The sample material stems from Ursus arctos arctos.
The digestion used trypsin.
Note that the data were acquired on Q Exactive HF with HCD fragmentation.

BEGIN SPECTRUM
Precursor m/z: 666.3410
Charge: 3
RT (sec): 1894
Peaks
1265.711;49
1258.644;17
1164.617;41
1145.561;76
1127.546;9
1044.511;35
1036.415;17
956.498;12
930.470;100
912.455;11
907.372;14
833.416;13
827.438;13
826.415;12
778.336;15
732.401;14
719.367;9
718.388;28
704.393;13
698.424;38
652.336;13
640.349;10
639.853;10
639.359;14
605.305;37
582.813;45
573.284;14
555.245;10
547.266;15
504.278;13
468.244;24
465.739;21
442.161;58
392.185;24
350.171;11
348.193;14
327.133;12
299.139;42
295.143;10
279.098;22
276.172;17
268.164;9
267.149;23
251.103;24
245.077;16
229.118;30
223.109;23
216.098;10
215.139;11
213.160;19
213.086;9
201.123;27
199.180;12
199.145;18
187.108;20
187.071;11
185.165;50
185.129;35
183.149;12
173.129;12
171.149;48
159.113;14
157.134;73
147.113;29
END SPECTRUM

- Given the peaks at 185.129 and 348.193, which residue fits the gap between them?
  The spacing of 163.064 matches tyrosine (Y), whose residue mass is 163.063.

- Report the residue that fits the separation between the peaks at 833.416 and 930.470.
  The difference is 97.054, which corresponds to proline (P), residue mass 97.053.

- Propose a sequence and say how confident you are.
  ALYYDLITNPDIHGTYK
Confidence: very high, 99%

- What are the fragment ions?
  y1+ = 147.11, y4+ = 468.24, y5+ = 605.31, y6+ = 718.39, y7+ = 833.42, y8+ = 930.47, y8++ = 465.74, y9+ = 1044.51, y10+ = 1145.56, y10++ = 573.28, y11+ = 1258.64, b2+ = 185.13, b3+ = 348.19, y8-H2O+ = 912.46, y10-H2O+ = 1127.55, a2+ = 157.13, int NPD = 327.13, int YDL = 392.19, int YYD = 442.16, int LYYD = 555.25

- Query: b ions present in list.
  b2 and b3.

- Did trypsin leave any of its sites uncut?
  No, none.

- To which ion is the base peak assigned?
  The signal at m/z 930.470 corresponds to y8+, namely the last 8 residues (PDIHGTYK), charge 1+.

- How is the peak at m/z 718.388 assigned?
  m/z 718.388 corresponds to y6+, i.e. the last 6 residues (IHGTYK), charge 1+.